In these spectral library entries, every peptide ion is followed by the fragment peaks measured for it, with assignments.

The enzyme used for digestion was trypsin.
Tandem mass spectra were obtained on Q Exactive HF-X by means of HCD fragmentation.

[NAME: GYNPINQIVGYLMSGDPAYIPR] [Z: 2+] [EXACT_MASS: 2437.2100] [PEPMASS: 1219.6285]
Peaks
175.121	0.07 <y1>,
183.152	0.12,
193.100	0.05 <a2>,
221.095	0.05 <b2>,
243.112	0.06 <NQ internal>,
272.175	0.55 <y2>,
325.191	0.21 <NPI internal>,
335.139	0.12 <b3>,
356.197	0.07 <INQ internal>,
385.260	0.21 <y3>,
432.194	0.10 <b4>,
453.251	0.18 <PINQ internal>,
517.284	0.05 <a5>,
528.251	0.07 <b5-NH3>,
545.278	0.05 <b5>,
548.326	0.07 <y4>,
549.315	0.05,
566.337	0.15 <PINQI internal>,
614.301	0.05,
642.297	0.11 <b6-NH3>,
659.322	0.05 <b6>,
665.406	0.10 <PINQIV internal>,
716.418	1.00 <y6>,
770.356	0.16 <b7-NH3>,
787.384	0.08 <b7>,
883.442	0.12 <b8-NH3>,
888.468	0.10 <y8>,
900.467	0.11 <b8>,
975.501	0.20 <y9>,
982.514	0.07 <b9-NH3>,
999.541	0.09 <b9>,
1052.561	0.04 <y19^2+>,
1053.060	0.06 <y19^2+ isotope>,
1106.543	0.23 <y10>,
1382.692	0.10 <y12>,
1439.716	0.49 <y13>,
1538.788	0.33 <y14>,
1651.870	0.11 <y15>,
1779.945	0.04 <y16>,
1893.991	0.05 <y17>
Certainty: near certain, 99%

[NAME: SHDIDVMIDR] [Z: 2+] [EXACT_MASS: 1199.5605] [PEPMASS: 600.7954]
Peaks
110.073	0.29 <imm H>,
120.082	0.11,
129.104	0.33,
130.088	0.09,
147.115	0.18,
166.063	0.06,
167.095	0.07,
175.121	0.27 <y1>,
195.090	0.07,
197.106	0.20 <a2>,
208.074	0.21,
209.142	0.07,
225.101	1.00 <b2>,
229.121	0.10 <DI internal>,
245.080	0.12,
253.096	0.07 <HD internal>,
260.200	0.12,
322.118	0.07 <b3-H2O>,
340.128	0.38 <b3>,
342.206	0.19,
373.286	0.07,
387.165	0.06,
453.214	0.07 <b4>,
478.289	0.06,
515.228	0.09,
534.274	0.10 <y4>,
557.278	0.26 <y9^2+>,
568.240	0.08 <b5>,
574.270	0.14,
583.282	0.06,
586.326	0.16,
591.322	0.08,
591.811	0.07,
633.347	0.25 <y5>,
717.405	0.11,
748.375	0.31 <y6>,
771.447	0.10,
842.485	0.09,
861.460	0.30 <y7>,
976.489	0.87 <y8>
Certainty: near certain, 99%

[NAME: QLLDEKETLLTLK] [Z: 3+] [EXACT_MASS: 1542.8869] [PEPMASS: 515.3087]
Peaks
129.104	0.88 <y1-H2O>,
130.088	0.24 <y1-NH3>,
136.077	0.12,
147.115	0.52 <y1>,
173.131	0.12,
185.167	0.12,
187.146	0.59 <TL-CO internal>,
196.147	0.21,
197.131	0.50 <TL-H2O internal>,
201.125	0.15 <LD-CO internal>,
214.157	0.28 <a2>,
215.141	0.19 <TL internal>,
224.142	0.17 <b2-H2O>,
226.157	0.11,
229.121	0.15 <LD internal>,
240.137	0.20,
244.168	1.00,
256.148	0.11,
260.200	0.27 <y2>,
284.142	0.16,
361.249	0.36 <y3>,
407.719	0.59,
452.256	0.48 <b4-H2O>,
453.253	0.12,
473.308	0.18 <y8^2+>,
474.334	0.35 <y4>,
509.305	0.35 <p-H2O^3+>,
528.825	0.37 <y9-H2O^2+>,
531.294	0.27,
537.829	0.21 <y9^2+>,
581.301	0.14 <b5-H2O>,
586.339	0.11 <y10-H2O^2+>,
587.422	0.17 <y5>,
595.344	0.39 <y10^2+>,
651.887	0.31 <y11^2+>,
688.473	0.31 <y6>,
717.376	0.18,
814.430	0.38,
816.458	0.11,
817.512	0.39 <y7>
Certainty: near certain, 99%

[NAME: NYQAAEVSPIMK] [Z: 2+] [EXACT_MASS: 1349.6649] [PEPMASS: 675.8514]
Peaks
101.073	0.34 <imm Q>,
129.104	0.12 <y1-H2O>,
130.088	0.08 <y1-NH3>,
136.078	0.33 <imm Y>,
147.115	0.18 <y1>,
159.079	0.07,
187.147	0.07,
200.105	0.09 <QA internal>,
201.090	0.07 <AE internal>,
233.095	0.15,
240.137	0.14,
250.122	1.00 <a2>,
267.119	0.20,
278.118	0.29 <b2>,
278.157	0.22 <y2>,
292.133	0.11 <YQ internal>,
333.181	0.06,
373.157	0.07,
389.149	0.12 <b3-NH3>,
391.165	0.06,
406.177	0.48 <b3>,
447.226	0.10,
477.215	0.14 <b4>,
488.296	0.56 <y4>,
528.289	0.28 <y10-H2O^2+>,
575.330	0.42 <y5>,
576.351	0.08,
594.296	0.13,
620.290	0.08,
712.377	0.14,
780.379	0.17,
781.380	0.29,
803.444	0.27 <y7>,
874.481	0.55 <y8>,
945.519	0.69 <y9>,
1056.552	0.20 <y10-NH3>,
1073.579	0.29 <y10>,
1092.515	0.22,
1138.530	0.07,
1191.585	0.06
Certainty: near certain, 99%

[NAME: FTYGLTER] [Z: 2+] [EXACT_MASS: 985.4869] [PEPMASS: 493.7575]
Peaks
110.073	0.04,
120.082	0.75 <imm F>,
129.104	0.06,
136.077	0.39 <imm Y>,
147.115	0.04,
175.121	0.11 <y1>,
176.109	0.49,
183.115	0.03,
186.094	0.05,
187.146	0.13 <LT-CO internal>,
197.131	0.04 <LT-H2O internal>,
200.142	0.16,
203.120	0.03,
215.142	0.11 <LT internal>,
221.096	0.03 <YG internal>,
221.131	0.53 <a2>,
229.121	0.04,
231.117	0.10 <b2-H2O>,
235.122	0.05,
237.127	0.10,
249.127	0.18 <b2>,
300.937	0.03,
369.697	0.03 <y6^2+>,
388.189	0.03 <y3-NH3>,
402.241	0.11,
405.216	0.12 <y3>,
499.272	0.03,
515.325	0.03,
518.300	0.12 <y4>,
555.268	0.04,
575.322	0.60 <y5>,
721.362	0.03 <y6-NH3>,
738.387	1.00 <y6>,
742.414	0.04,
743.433	0.04,
759.436	0.07,
839.435	0.25 <y7>,
849.420	0.05,
882.510	0.04,
997.535	0.05
Certainty: near certain, 99%